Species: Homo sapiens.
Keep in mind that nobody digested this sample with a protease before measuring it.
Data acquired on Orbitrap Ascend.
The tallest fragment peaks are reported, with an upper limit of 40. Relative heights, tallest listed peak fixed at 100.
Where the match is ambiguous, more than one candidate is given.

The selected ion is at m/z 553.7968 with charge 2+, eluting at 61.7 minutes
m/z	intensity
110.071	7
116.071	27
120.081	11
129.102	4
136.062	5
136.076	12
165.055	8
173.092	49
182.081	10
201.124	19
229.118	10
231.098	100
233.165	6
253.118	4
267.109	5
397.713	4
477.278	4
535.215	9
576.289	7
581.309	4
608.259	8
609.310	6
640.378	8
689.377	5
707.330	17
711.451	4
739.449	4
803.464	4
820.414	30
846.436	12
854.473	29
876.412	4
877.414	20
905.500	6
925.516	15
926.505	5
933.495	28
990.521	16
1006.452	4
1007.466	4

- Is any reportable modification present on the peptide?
  No, none to report.

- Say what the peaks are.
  {"y1": 182.081, "y2": 253.118, "b5": 640.378, "b6": 739.449, "b7": 854.473, "b8": 925.516, "a6": 711.451, "imm. Y": 136.076}

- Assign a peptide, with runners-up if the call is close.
  IERIQVDAY [almost certain]

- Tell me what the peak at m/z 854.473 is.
  That's b7 at m/z 854.473, in other words the first 7 residues (IERIQVD), charge 1+.

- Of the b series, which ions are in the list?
  b5, b6, b7 and b8.